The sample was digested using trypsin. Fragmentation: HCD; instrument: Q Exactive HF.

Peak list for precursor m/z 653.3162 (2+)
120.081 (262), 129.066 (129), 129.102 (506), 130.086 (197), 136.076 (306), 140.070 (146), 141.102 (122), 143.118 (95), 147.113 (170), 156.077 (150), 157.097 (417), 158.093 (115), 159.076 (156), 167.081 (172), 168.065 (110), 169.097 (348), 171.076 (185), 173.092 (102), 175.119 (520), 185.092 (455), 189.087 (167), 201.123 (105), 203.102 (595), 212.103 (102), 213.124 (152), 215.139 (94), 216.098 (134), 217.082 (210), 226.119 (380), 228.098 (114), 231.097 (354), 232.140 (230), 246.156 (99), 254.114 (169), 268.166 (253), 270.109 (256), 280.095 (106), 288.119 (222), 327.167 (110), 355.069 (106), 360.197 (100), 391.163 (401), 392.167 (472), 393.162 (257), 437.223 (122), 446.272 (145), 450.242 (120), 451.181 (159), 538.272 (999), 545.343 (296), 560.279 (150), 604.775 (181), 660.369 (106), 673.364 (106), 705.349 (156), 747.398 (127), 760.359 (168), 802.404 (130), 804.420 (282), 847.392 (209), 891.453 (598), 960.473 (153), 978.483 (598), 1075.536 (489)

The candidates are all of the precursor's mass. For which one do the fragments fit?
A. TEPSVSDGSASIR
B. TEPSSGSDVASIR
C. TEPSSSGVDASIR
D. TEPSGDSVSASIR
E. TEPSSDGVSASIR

B, sequence TEPSSGSDVASIR. Looking at matched b and y ions, we get 8 for A, 11 for B, 9 for C, 7 for D and 8 for E.

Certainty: high
Peak assignments: y1-NH3 158.093 | y1 175.119 | a2 203.102 | b2 231.097 | y9-H2O^2+ 437.223 | y4 446.272 | y11^2+ 538.272 | y5 545.343 | y6 660.369 | y7 747.398 | y8 804.420 | y9 891.453 | y10-H2O 960.473 | y10 978.483 | y11 1075.536